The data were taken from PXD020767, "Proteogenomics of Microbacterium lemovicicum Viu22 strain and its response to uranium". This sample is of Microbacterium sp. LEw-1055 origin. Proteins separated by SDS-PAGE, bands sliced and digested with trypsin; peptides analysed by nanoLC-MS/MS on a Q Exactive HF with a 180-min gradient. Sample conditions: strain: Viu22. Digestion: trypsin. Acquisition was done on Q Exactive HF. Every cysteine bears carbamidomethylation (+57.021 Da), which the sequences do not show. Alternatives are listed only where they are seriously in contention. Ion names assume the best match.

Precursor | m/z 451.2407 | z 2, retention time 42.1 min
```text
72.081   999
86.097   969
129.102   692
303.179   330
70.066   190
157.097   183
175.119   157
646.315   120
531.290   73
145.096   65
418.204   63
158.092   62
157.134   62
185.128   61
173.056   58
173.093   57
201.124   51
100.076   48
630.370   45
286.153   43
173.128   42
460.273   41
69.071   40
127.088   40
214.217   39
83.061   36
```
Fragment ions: 175.119 [y1+], 303.179 [y3+], 418.204 [y4+], 531.290 [y5+], 646.315 [y6+], 157.097 [b2+], 158.092 [y1-NH3+], 286.153 [y3-NH3+], 129.102 [a2+], 173.056 [internal-DG], 72.081 [immonium V], 86.097 [immonium L/I]
Interpretation: GVVDIDGAR
Probability: 99%
Competing matches: none
Modified residues: none
Theoretical neutral mass: 900.4665 Da
Share of listed intensity explained: 82%
Bond coverage: 6 of 8
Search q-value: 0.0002
Measured neutral mass: 900.467 Da
Residues the ladder does not order: G1-V2, G7-A8